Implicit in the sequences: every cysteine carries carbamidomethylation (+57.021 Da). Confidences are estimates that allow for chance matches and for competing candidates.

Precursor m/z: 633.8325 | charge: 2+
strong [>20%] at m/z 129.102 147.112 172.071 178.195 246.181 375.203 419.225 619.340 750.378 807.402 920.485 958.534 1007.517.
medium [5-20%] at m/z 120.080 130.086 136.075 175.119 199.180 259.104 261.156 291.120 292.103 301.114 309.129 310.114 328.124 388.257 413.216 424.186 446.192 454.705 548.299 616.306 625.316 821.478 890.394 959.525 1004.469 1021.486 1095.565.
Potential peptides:
  GNHHEFVSLVK, probability 99%
Modified residues: none; Monoisotopic mass: 1265.6517 Da; Precursor mass error: -1.0 ppm; Matched intensity: 42%; Protein match: Vacuolar protein sorting-associated protein 26B (VPS26B, Q4G0F5); Protein positions: 81-91; Residues whose order the peaks leave open: G1-N2, E5-S8
Marked peaks: 147.11 y1, 246.18 y2, 821.48 y7, 958.53 y8, 548.30 y9^2+, 172.07 b2, 309.13 b3, 446.19 b4, 454.71 b8^2+, 1021.49 b9, 129.10 y1-18, 130.09 y1-17, 291.12 b3-18, 292.10 b3-17, 890.39 b8-18, 1004.47 b9-17, 625.32 p-17^2+, 120.08 F immonium
Probably mixed in: GNSSLGMTVSANK (2+), giving 259.10 b3, 261.16 y2, 419.23 y4, 619.34 y6, 750.38 y7, 807.40 y8, 920.49 y9, 1007.52 y10

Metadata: Biological source: Homo sapiens. Sample conditions: material: retinal pigment epithelium, organelle-enriched fraction; clinical group: no AMD (Minnesota Grading System stage 1). Digestion was done with trypsin. Measured on Orbitrap Fusion Lumos.